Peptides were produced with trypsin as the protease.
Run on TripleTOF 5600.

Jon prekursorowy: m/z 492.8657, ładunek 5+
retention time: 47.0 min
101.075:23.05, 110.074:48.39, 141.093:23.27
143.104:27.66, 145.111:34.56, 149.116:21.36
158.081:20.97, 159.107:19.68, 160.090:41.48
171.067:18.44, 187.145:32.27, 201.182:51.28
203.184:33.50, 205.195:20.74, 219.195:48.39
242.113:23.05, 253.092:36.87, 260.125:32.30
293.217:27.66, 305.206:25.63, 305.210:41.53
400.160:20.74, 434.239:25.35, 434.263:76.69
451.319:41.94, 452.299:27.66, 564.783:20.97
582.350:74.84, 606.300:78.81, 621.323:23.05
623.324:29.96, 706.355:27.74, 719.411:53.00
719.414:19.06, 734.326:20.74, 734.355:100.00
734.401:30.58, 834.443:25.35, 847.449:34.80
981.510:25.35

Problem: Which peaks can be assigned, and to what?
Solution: 451.319 is y1, 582.350 is y2, 719.414 is y3, 834.443 is y4, 981.510 is y5, 564.783 is y6++, 434.263 is b1, 606.300 is b3, 734.355 is b4, 847.449 is b5, 242.113 is int SAT-H2O, 260.125 is int SAT, 400.160 is int FDH, 305.210 is whole tag

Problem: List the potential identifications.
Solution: (itraq8)-EGDQLLSATIFFDHMK(itraq8) (secure, 99%)

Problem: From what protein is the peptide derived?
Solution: AHNAK nucleoprotein 2 (Ahnak2, A0A7N9VR94), residues 151 to 166.